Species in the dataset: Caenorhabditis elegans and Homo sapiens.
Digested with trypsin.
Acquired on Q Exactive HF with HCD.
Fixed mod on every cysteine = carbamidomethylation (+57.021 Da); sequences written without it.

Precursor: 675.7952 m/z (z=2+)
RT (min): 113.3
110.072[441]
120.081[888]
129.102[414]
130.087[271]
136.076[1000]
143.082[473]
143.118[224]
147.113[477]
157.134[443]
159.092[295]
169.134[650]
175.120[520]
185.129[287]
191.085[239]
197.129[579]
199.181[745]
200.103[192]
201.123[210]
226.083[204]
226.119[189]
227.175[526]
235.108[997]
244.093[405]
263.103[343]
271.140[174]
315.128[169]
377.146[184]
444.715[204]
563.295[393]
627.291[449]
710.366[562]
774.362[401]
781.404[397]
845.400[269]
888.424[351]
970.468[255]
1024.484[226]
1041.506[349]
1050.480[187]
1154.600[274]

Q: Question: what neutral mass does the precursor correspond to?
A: Neutral mass: 1349.576 Da; formula: (m/z − 1.00728) × 2.

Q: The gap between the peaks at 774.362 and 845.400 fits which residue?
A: Measured gap 71.038 versus residue mass 71.037: a match to alanine (A).

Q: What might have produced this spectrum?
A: DFNEAFGFM[Oxidation]TR - confident

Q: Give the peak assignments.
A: 175.120 y1 +R, 627.291 y5, 774.362 y6 +F, 845.400 y7 +A, 263.103 b2 +DF, 377.146 b3 +N, 563.295 y5-64, 710.366 y6-64, 781.404 y7-64, 1024.484 y9-64, 235.108 a2, 315.128 int. NEA, 120.081 Imm-F

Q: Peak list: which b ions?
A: b2 and b3.

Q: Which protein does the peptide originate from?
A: Putative pterin-4-alpha-carbinolamine dehydratase (pcbd-1, Q9TZH6, Caenorhabditis elegans), residues 82 to 92.

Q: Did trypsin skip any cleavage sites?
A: None present.

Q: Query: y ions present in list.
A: y1, y5, y6 and y7.